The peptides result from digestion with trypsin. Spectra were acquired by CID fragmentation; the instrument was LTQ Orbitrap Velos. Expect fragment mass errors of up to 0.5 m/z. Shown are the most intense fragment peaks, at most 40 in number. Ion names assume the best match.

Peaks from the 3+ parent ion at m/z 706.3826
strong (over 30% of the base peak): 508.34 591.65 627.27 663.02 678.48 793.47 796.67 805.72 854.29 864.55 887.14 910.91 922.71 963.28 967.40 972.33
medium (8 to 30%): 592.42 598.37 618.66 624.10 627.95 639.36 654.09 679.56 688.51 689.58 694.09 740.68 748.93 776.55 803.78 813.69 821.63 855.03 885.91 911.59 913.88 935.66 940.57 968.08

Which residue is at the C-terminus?
R, that is, arginine.

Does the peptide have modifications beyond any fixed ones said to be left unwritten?
No, none to report.

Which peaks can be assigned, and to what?
508.34 y4, 678.48 y6, 793.47 y7, 864.55 y8, 935.66 y9, 940.57 b9, 627.27 b12++, 663.02 b13++, 748.93 b15++, 805.72 b16++, 887.14 b17++, 922.71 b18++, 972.33 b19++, 654.09 b13-H2O++, 679.56 y6 iso1

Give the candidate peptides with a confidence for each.
RLEGNIGSILEAADGIYAVR
Posterior probability: 99%

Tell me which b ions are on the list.
b9, b12, b13, b15, b16, b17, b18 and b19.